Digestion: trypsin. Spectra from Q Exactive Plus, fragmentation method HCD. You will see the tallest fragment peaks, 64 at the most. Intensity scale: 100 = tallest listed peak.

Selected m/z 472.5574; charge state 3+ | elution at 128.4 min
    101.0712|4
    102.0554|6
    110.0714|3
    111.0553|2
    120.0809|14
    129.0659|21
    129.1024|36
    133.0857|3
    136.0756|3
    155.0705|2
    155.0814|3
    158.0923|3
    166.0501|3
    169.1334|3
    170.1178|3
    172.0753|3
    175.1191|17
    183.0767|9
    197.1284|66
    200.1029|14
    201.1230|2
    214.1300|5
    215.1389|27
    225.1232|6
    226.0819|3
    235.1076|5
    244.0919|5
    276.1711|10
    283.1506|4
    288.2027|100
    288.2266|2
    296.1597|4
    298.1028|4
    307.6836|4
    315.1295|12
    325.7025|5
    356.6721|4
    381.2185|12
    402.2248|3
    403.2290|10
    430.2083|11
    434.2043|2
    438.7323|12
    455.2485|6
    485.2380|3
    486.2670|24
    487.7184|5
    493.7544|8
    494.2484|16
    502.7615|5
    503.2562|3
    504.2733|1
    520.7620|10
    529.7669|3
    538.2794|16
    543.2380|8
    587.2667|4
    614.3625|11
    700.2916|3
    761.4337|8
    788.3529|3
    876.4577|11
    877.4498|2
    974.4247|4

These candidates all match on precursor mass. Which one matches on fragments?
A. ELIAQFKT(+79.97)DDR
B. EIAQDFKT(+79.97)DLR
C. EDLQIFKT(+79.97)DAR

B. Matched ions (b and y): 2 for A, 8 for B and 1 for C.

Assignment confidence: 99%
Assigned peaks: y1 175.1191; y2 288.2027; y3 403.2290; y5 2+ 356.6721; y6 2+ 430.2083; y7 974.4247; y7 2+ 487.7184; y9 2+ 587.2667; y1-NH3 158.0923; y4-H3PO4 486.2670; y5-H3PO4 614.3625; y5-H3PO4 2+ 307.6836; y6-H3PO4 761.4337; y6-H3PO4 2+ 381.2185; y7-H3PO4 876.4577; y7-H3PO4 2+ 438.7323; y8-H3PO4 2+ 502.7615; y8-NH3 2+ 543.2380; y9-H3PO4 2+ 538.2794; b2-H2O 225.1232; b3-H2O 296.1597; a1 102.0554; a2 215.1389; int. AQ 200.1029; int. QD 244.0919; int. FK 276.1711; int. AQD 315.1295; Imm-Q 101.0712; Imm-F 120.0809